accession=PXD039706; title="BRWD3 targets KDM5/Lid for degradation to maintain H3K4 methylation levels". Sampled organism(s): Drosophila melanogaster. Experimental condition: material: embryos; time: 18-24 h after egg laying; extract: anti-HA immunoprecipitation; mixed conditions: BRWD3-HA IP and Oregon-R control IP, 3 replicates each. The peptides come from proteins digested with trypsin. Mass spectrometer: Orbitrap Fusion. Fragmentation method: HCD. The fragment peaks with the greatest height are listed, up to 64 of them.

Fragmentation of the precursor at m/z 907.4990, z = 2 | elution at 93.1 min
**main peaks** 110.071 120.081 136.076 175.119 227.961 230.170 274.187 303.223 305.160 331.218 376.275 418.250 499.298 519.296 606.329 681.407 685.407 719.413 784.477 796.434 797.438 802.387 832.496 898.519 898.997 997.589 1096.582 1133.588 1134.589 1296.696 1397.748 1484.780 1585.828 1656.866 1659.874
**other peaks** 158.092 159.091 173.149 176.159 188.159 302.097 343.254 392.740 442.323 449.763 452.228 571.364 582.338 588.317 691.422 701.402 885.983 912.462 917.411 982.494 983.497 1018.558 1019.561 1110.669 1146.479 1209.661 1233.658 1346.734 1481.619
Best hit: [+229.1629]-TSTSIIADDVLFFR
Reliability: almost certain, 99%
Mods: a TMT 6/10/11-plex tag on the N-terminus; Intensity explained: 48%; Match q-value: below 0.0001; Source protein: Single-stranded DNA-binding protein, mitochondrial (mtSSB, P54622); Residues: 129-142; Taxon: Drosophila melanogaster; Measured neutral mass: 1812.983 Da; Order taken from the database: A7-D8, L11-F13
Peak assignments: 120.081: imm F; 158.092: y1-17; 175.119: y1; 230.170: cleaved tag; 302.097: ADD internal; 303.223: a1; 305.160: y2-17; 331.218: b1; 418.250: b2; 452.228: y3-17; 519.296: b3; 582.338: y4; 588.317: b4-18; 606.329: b4; 681.407: y5; 691.422: a5; 701.402: b5-18; 719.413: b5; 796.434: y6; 832.496: b6; 982.494: y8; 1018.558: b8; 1019.561: b8+i; 1133.588: b9; 1134.589: b9+i